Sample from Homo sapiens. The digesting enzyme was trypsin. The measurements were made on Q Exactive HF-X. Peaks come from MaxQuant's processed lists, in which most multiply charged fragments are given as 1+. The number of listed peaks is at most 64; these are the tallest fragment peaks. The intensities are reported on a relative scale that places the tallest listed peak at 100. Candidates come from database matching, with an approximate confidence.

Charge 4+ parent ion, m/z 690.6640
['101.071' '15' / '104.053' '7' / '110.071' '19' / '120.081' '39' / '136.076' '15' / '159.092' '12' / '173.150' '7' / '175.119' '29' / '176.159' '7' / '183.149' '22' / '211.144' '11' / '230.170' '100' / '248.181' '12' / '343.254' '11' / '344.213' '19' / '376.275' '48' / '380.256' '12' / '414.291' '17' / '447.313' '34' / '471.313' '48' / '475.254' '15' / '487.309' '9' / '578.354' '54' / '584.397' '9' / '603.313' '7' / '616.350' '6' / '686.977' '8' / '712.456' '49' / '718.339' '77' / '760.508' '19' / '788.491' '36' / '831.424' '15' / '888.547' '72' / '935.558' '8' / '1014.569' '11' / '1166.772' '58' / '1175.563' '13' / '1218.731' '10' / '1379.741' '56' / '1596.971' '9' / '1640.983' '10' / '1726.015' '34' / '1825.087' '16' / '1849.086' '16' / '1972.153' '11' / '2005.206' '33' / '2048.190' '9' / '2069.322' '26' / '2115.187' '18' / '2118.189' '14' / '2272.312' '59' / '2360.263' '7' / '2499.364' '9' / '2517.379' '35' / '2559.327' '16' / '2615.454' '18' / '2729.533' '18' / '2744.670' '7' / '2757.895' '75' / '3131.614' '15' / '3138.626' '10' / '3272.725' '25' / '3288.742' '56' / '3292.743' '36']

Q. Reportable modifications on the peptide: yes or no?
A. Yes. Mods: a TMT 6/10/11-plex tag on the N-terminus, a TMT 6/10/11-plex tag on K10 and a TMT 6/10/11-plex tag on K18.

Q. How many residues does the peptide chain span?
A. Length: 18 residues.

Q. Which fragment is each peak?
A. 376.28 is y1, 447.31 is y2, 578.35 is y3, 788.49 is y5, 935.56 is y6, 2048.19 is y14, 343.25 is b1, 471.31 is b2, 584.40 is b3, 712.46 is b4, 1596.97 is b10, 1726.02 is b11, 1825.09 is b12, 1972.15 is b13, 2272.31 is y16-17, 616.35 is int EK[TMT6plex]E, 101.07 is immonium Q, 104.05 is immonium M, 120.08 is immonium F, 230.17 is cleaved tag

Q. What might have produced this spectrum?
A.
#1 [TMT6plex]-IQLQPTSIEK[TMT6plex]EVFPIMAK[TMT6plex] - 99%

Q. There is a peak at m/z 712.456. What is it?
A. m/z 712.456 corresponds to b4, i.e. the first 4 residues (IQLQ), charge 1+.